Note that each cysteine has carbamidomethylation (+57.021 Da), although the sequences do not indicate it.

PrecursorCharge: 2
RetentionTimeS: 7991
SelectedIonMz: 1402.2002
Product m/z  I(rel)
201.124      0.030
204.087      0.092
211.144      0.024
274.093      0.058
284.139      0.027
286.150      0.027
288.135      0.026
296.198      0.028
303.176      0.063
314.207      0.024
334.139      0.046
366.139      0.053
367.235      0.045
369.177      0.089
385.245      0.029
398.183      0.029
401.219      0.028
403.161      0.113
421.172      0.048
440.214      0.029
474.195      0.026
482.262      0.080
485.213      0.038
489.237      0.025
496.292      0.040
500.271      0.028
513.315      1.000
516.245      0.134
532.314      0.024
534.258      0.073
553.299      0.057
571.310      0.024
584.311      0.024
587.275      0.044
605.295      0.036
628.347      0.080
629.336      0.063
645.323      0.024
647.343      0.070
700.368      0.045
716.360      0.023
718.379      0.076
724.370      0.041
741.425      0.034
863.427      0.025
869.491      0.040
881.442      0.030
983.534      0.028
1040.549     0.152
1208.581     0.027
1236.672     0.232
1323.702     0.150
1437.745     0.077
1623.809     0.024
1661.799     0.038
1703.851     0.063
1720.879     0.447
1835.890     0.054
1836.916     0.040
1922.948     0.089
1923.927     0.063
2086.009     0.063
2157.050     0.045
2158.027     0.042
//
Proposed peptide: DAFSLLAYSDPWNSPVGNQLDPIQR
Conf.: 90%
PTMs: none
Intensity explained: 78%
Cleavages seen: 19 of 24
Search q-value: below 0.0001
Taxon: Mus musculus
Annotated peaks:
ion	m/z
int(SL)	201.12
int(PI)	211.14
int(PW)	284.14
y2-NH3	286.15
int(SLL-H2O)	296.20
y2	303.18
int(SLL)	314.21
b3	334.14
int(SLLA)	385.25
int(PWN)	398.18
b4-H2O	403.16
b4	421.17
int(PWNS)	485.21
y4-NH3	496.29
y4	513.32
b5-H2O	516.25
b5	534.26
y5	628.35
b6-H2O	629.34
b6	647.34
b7-H2O	700.37
b7	718.38
y6	741.43
b8-H2O	863.43
y7	869.49
b8	881.44
y8	983.53
y9	1040.55
y11	1236.67
y12	1323.70
y13	1437.75
y14	1623.81
y15-NH3	1703.85
y15	1720.88
y16	1835.89
y17	1922.95
y18	2086.01
y19	2157.05
b20-H2O	2158.03

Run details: The sample was obtained from Mus musculus. Sample conditions: genotype: wild type. Digestion enzyme: trypsin. The fragmentation method was HCD.